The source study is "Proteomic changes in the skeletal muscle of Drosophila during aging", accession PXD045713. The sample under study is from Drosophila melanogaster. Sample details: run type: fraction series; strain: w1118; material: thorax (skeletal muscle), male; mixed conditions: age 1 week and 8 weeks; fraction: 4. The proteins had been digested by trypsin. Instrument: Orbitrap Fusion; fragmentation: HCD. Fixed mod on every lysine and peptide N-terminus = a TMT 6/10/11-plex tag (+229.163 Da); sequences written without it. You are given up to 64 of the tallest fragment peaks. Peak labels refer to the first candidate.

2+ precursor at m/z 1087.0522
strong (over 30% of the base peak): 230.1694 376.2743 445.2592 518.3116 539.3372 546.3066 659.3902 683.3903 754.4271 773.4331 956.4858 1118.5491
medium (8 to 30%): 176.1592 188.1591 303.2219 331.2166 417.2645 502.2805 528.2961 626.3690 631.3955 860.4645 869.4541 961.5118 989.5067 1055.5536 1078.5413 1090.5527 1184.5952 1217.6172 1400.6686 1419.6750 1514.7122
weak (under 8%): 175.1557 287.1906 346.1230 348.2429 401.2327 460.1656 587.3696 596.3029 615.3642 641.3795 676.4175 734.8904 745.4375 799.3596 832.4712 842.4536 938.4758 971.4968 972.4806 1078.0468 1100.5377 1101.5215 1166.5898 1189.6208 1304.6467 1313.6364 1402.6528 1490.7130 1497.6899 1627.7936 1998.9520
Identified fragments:
* 230.17 = whole tag
* 303.22 = a1
* 331.22 = b1
* 346.12 = int. SEE
* 376.27 = y1
* 417.26 = a2
* 445.26 = b2
* 460.17 = int. NSEE
* 518.31 = a3
* 528.30 = b3-H2O
* 539.34 = y2
* 546.31 = b3
* 626.37 = y3
* 631.40 = a4
* 641.38 = b4-H2O
* 659.39 = b4
* 683.39 = y4
* 745.44 = a5
* 754.43 = y5
* 773.43 = b5
* 832.47 = a6
* 842.45 = b6-H2O
* 860.46 = b6
* 869.45 = y6
* 938.48 = y7-H2O
* 956.49 = y7
* 961.51 = a7
* 971.50 = b7-H2O
* 972.48 = b7-NH3
* 989.51 = b7
* 1055.55 = y8
* 1078.05 = precursor-H2O++
* 1078.54 = precursor-NH3++
* 1090.55 = a8
* 1100.54 = b8-H2O
* 1101.52 = b8-NH3
* 1118.55 = b8
* 1166.59 = y9-H2O
* 1184.60 = y9
* 1189.62 = a9
* 1217.62 = b9
* 1304.65 = b10
* 1313.64 = y10
* 1400.67 = y11
* 1402.65 = b11-NH3
* 1419.68 = b11
* 1490.71 = b12
* 1497.69 = y12-NH3
* 1514.71 = y12
* 1627.79 = y13
Putative IDs: {"TNTINSEEVSDAGSYK": "very high"}
Elemental formula: C86[13C]8H151N21[15N]2O35
Theoretical neutral mass: 2172.0952 Da
Explained intensity: 93%
Bond coverage: 15 of 15
Species: Drosophila melanogaster
Observed mass: 2172.090 Da